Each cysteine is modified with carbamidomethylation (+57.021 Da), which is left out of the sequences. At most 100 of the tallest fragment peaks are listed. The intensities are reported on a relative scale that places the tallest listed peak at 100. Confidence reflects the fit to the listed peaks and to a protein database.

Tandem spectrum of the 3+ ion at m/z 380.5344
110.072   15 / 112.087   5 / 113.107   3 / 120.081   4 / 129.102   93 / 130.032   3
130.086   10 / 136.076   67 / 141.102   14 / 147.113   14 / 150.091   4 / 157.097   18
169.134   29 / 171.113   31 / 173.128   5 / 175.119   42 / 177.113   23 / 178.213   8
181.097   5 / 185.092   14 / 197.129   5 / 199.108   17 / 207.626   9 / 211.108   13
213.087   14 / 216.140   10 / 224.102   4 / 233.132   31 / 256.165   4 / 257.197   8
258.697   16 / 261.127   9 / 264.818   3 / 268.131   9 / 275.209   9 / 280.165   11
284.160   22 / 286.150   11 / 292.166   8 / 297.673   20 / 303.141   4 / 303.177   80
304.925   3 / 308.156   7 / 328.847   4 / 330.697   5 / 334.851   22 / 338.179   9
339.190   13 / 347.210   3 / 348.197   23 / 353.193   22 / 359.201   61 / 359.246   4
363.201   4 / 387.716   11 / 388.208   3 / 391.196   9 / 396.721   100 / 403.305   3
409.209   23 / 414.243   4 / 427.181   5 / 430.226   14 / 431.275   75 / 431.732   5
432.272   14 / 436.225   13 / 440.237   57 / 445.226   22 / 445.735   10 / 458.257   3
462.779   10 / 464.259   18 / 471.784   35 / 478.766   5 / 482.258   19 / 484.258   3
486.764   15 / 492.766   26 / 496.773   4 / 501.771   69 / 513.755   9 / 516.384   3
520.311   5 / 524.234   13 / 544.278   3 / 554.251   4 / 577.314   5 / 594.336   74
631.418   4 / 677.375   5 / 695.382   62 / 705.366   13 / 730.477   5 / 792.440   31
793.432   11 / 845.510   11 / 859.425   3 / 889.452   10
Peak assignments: 175.12 (y1+ +R), 303.18 (y2+ +Q), 431.28 (y3+ +K), 216.14 (y3++), 594.34 (y4+ +Y), 297.67 (y4++), 695.38 (y5+ +T), 348.20 (y5++), 792.44 (y6+ +P), 396.72 (y6++), 264.82 (y6+++), 440.24 (y7++ +S), 496.77 (y8++ +L), 261.13 (b2+ +M[+15.9949]L), 286.15 (y2-NH3+), 414.24 (y3-NH3+), 207.63 (y3-NH3++), 577.31 (y4-NH3+), 677.38 (y5-H2O+), 339.19 (y5-H2O++), 387.72 (y6-H2O++), 388.21 (y6-NH3++), 431.73 (y7-NH3++), 197.13 (b2-CH4SO+), 284.16 (b3-CH4SO+), 482.26 (b5-CH4SO+), 233.13 (a2+), 359.20 (prec-CH4SO+++), 157.10 (SP-CO internal), 171.11 (PT-CO internal), 181.10 (PT-H2O internal), 185.09 (SP internal), 199.11 (PT internal), 292.17 (YK internal), 112.09 (imm. R-NH3), 136.08 (imm. Y), 432.27 (y3+ isotope), 793.43 (y6+ isotope)
Best candidate: M[+15.9949]LSPTYKQR
Chance of being right: 99%
Chemical formula: C49H82N14O15S
Monoisotopic mass: 1138.5805 Da
Matched intensity: 56%
Backbone bonds with an ion: 8 of 8
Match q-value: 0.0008
Observed mass: 1138.581 Da

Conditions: Conditions of this sample: run type: standard; material: synthetic tryptic peptide pool. Instrument: Orbitrap Fusion ETD; fragmentation: HCD. The peptides are synthetic standards.